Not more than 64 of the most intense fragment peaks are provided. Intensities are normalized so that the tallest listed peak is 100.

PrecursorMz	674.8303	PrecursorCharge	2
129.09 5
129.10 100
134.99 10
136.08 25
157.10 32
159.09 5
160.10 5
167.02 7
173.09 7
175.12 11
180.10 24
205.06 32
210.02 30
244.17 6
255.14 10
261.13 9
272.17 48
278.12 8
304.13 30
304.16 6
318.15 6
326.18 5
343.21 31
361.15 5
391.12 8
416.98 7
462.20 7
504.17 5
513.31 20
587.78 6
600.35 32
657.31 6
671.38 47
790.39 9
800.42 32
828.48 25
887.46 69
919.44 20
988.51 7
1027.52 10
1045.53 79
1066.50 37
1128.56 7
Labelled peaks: {"a1": 129.10, "b1": 157.10, "y1": 175.12, "M(+15.99)G internal": 205.06, "y2-NH3": 255.14, "y2": 272.17, "b2": 304.13, "y3-NH3": 326.18, "y3": 343.21, "b3": 361.15, "b4": 462.20, "y5": 513.31, "y12-H2O²⁺": 587.78, "y6": 600.35, "y7": 671.38, "y8": 800.42, "y9": 887.46, "y10": 988.51, "y11-H2O": 1027.52, "y11": 1045.53, "y12-CH4SO": 1128.56}
Sequence: (+43.01)-IM(+15.99)GTSEASGLAPR
P(correct): 90%
Other candidates: none found
Chemical formula: C54H93N17O21S | Monoisotopic mass: 1347.6453 Da | Share of listed intensity explained: 69% | Backbone bonds with an ion: 11 of 12 | Order taken from the database: G9-L10

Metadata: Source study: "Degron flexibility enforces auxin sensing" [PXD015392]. The analysed material came from Arabidopsis thaliana. Digestion was done with trypsin. Recorded on Q Exactive Plus.